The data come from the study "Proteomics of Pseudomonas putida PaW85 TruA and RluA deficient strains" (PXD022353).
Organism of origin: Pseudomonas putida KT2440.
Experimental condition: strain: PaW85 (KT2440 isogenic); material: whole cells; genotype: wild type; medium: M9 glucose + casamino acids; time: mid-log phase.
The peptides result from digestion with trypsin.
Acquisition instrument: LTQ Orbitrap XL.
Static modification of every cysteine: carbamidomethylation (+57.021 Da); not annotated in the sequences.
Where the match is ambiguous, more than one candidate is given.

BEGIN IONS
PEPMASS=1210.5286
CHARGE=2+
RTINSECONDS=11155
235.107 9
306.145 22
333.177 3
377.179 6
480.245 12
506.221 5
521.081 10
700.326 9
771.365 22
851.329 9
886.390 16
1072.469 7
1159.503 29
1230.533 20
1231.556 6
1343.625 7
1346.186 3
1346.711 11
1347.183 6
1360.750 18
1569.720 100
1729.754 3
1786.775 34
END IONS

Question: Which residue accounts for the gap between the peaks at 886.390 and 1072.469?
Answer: The distance between the peaks is 186.079, which fits the residue mass of tryptophan (W), 186.079.

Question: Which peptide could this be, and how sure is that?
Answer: {"AYAAEQGCPELASWDAGYFGEK": 0.99}

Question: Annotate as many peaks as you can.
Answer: 235.107 is b2, 306.145 is b3, 333.177 is y3, 377.179 is b4, 480.245 is y4, 506.221 is b5, 700.326 is y6, 771.365 is y7, 851.329 is b8, 886.390 is y8, 1072.469 is y9, 1159.503 is y10, 1230.533 is y11, 1343.625 is y12, 1569.720 is y14, 1729.754 is y15, 1786.775 is y16

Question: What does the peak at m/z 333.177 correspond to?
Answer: The peak at m/z 333.177 comes from y3, that is, the last 3 residues (GEK), charge 1+.